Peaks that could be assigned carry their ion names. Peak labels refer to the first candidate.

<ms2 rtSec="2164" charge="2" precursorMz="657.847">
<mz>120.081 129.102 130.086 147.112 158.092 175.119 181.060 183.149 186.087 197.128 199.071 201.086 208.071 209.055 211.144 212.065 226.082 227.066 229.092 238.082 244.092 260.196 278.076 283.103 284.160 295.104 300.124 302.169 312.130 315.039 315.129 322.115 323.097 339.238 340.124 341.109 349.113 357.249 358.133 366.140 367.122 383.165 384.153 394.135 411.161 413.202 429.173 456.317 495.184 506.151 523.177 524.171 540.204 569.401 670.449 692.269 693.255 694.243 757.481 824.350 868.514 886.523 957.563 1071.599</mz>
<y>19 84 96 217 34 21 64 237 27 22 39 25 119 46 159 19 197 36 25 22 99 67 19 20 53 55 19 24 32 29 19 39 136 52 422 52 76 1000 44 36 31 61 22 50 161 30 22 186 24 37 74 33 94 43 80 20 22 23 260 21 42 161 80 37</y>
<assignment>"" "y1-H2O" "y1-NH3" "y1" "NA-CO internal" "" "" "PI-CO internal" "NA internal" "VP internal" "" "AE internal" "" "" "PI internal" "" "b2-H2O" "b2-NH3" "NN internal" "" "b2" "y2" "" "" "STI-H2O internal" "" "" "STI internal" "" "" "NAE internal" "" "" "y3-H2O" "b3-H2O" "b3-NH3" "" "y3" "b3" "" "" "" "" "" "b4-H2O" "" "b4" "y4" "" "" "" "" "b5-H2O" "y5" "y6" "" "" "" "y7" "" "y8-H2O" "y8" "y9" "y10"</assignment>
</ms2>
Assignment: Q(+0.98)NNAESTIVPIK, 0.98
Modifications: deamidation on Q1 | Calculated mass: 1313.6827 Da | Share of listed intensity explained: 77% | Cleavages seen: 10 of 11 | Source protein: Low-density lipoprotein receptor class A domain-containing protein 4 (LDLRAD4, O15165) | Position in protein: 285-296 | Residues the ladder does not order: Q1-N2

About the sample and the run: The sample analysed here came from Homo sapiens. Fragmentation method: HCD.